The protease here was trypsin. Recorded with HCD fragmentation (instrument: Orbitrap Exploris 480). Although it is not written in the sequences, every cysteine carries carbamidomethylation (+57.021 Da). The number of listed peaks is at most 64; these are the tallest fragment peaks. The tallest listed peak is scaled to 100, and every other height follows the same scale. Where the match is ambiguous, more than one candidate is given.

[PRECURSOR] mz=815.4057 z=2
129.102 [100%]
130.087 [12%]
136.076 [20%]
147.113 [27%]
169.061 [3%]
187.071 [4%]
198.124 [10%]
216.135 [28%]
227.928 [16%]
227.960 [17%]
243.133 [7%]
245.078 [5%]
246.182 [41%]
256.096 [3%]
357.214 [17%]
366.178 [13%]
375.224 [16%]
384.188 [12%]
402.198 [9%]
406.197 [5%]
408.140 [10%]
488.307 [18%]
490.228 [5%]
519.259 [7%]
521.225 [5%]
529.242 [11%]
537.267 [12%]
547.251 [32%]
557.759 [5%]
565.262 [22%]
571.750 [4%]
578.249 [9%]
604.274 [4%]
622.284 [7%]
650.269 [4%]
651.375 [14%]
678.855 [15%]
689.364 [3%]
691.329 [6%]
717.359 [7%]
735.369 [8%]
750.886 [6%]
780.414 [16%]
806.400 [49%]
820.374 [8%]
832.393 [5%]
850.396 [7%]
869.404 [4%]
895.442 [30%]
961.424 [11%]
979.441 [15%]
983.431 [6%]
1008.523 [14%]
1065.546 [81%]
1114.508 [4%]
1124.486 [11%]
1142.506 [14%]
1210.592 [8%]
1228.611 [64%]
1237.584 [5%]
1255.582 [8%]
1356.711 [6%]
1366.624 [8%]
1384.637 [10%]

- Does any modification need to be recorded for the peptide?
  No, none.

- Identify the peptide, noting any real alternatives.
  EGSKYGIDEYLEVK - almost certain, 99%

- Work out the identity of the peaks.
    129.102 y1-H2O
  130.087 y1-NH3
  136.076 immonium Y
  147.113 y1
  169.061 b2-H2O
  187.071 b2
  198.124 internal SK-H2O
  216.135 internal SK
  243.133 internal LE
  245.078 internal DE
  246.182 y2
  256.096 b3-H2O
  357.214 y3-H2O
  375.224 y3
  384.188 b4-H2O
  402.198 b4
  406.197 internal EYL
  408.140 internal DEY
  488.307 y4
  490.228 b9²⁺
  521.225 internal IDEY
  537.267 a5
  547.251 b5-H2O
  565.262 b5
  571.750 b10²⁺
  604.274 b6-H2O
  622.284 b6
  651.375 y5
  678.855 y11²⁺
  717.359 b7-H2O
  735.369 b7
  750.886 y13²⁺
  780.414 y6
  806.400 parent-H2O²⁺
  832.393 b8-H2O
  850.396 b8
  895.442 y7
  961.424 b9-H2O
  979.441 b9
  1008.523 y8
  1065.546 y9
  1114.508 a10
  1124.486 b10-H2O
  1142.506 b10
  1210.592 y10-H2O
  1228.611 y10
  1237.584 b11-H2O
  1255.582 b11
  1356.711 y11
  1366.624 b12-H2O
  1384.637 b12